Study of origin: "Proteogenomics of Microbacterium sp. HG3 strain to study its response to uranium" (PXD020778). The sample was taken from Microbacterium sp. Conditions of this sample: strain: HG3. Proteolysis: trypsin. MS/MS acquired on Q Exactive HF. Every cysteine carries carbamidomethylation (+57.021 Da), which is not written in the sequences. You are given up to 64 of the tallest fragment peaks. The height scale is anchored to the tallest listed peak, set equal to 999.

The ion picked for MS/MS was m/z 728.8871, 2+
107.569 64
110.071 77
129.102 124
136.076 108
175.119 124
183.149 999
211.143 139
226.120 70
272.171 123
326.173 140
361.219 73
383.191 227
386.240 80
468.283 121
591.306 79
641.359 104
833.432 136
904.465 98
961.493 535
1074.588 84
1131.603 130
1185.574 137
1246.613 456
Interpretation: PIDGLGAIETESVR (secure, 99%)
Mass error: +1.9 ppm | Share of listed intensity explained: 76% | Cleavages seen: 9 of 13 | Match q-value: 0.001 | From protein: F0F1 ATP synthase subunit alpha (atpA, A0ACD4B1R8) | Residues: 118-131 | Measured neutral mass: 1455.760 Da | Cleavage: one end was not made by the enzyme | Order taken from the database: P1-I2, I8-E9, T10-E11, S12-V13
Assigned peaks: 175.119 (y1); 183.149 (a2); 211.143 (b2); 326.173 (b3); 361.219 (y3); 383.191 (b4); 591.306 (y5); 833.432 (y7); 904.465 (y8); 961.493 (y9); 1074.588 (y10); 1131.603 (y11); 1246.613 (y12)